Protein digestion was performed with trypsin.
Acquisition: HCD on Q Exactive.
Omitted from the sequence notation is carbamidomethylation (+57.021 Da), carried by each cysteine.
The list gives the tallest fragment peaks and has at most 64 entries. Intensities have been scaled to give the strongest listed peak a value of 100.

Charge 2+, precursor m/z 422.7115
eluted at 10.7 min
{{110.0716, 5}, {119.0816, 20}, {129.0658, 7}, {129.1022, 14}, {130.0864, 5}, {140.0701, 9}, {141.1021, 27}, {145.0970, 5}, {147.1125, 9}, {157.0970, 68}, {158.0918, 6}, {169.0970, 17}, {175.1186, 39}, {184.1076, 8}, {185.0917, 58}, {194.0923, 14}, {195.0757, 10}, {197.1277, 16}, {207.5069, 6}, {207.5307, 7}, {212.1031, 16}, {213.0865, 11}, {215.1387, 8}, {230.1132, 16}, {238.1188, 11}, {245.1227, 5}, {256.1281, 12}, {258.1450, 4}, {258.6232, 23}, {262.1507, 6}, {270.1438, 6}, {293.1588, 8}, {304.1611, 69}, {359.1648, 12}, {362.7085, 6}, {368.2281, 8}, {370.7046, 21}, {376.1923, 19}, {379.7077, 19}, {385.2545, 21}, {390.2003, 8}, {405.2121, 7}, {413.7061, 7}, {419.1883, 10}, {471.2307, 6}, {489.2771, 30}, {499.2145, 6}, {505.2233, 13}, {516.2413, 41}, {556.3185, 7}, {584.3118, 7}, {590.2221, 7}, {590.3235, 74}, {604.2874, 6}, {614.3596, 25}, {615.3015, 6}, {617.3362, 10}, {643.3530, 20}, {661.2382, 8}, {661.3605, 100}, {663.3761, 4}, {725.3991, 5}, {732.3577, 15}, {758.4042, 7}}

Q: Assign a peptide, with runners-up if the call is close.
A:
1. QTVPDER, 99%

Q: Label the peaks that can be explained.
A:
y2: 304.1611
y4: 516.2413
y1: 175.1186
y4 2+: 258.6232
b2-H2O: 212.1031
b2: 230.1132
b2-NH3: 213.0865
y3: 419.1883
parent-H2O 2+: 413.7061
y4-NH3: 499.2145
y1-NH3: 158.0918

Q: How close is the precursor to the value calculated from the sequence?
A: Calculated m/z: 422.7116; error: -0.2 ppm.